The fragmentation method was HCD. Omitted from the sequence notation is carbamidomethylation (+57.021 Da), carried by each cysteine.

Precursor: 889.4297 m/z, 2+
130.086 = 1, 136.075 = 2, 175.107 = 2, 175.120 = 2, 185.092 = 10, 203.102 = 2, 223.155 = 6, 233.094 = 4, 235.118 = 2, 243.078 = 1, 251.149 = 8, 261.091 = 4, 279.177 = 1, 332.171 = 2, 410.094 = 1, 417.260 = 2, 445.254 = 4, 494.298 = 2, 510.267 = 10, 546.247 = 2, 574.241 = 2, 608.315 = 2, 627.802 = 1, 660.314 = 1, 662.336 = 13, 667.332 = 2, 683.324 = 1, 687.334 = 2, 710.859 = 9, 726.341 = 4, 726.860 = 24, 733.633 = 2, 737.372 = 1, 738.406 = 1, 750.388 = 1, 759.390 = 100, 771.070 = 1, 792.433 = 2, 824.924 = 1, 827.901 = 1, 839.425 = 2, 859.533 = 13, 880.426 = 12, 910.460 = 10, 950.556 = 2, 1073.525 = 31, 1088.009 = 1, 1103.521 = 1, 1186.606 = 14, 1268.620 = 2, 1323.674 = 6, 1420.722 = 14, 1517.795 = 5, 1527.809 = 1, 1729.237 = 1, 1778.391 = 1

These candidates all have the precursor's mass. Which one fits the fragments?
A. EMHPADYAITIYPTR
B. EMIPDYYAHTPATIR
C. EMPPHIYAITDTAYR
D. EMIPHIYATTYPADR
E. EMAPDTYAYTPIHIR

(C)
The counts of b and y ions that match are 5 for A, 5 for B, 13 for C, 5 for D and 5 for E.

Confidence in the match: 0.99
Peak identities:
| m/z | ion |
|---|---|
| 759.390 | y13++ |
| 1073.525 | y9 |
| 1420.722 | y12 |
| 1186.606 | y10 |
| 662.336 | y11++ |
| 880.426 | precursor-H2O++ |
| 910.460 | y8 |
| 510.267 | y4 |
| 710.859 | y12++ |
| 251.149 | int. HI |
| 1323.674 | y11 |
| 223.155 | int. HI-CO |
| 445.254 | int. PPHI |
| 726.341 | y6 |
| 261.091 | b2 |
| 233.094 | a2 |
| 574.241 | b5-H2O |
| 332.171 | int. PPH |
| 235.118 | int. PH |
| 839.425 | y7 |
| 687.334 | b6-H2O |
| 136.075 | immonium Y |
| 608.315 | int. PPHIY |
| 175.120 | y1 |
| 750.388 | y13-H2O++ |
| 243.078 | b2-H2O |